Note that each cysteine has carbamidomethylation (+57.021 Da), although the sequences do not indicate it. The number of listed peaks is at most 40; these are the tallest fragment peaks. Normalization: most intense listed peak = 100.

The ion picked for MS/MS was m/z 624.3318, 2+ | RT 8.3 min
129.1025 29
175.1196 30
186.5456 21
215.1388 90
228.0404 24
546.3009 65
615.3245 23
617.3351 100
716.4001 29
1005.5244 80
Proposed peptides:
1. ELSTTVAGKGER [0.90]
Precursor error: -2.1 ppm; Organism: Myxococcus xanthus
Marked peaks:
129.1025 29 ?
175.1196 30 y_1
186.5456 21 ?
215.1388 90 a_2
228.0404 24 ?
546.3009 65 y_5
615.3245 23 parent-H2O++
617.3351 100 y_6
716.4001 29 y_7
1005.5244 80 y_10

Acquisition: Organism of origin: Myxococcus xanthus DK 1622. Conditions of this sample: strain: DK1622 derivative. The digest was prepared with trypsin. Instrument for these spectra: Q Exactive.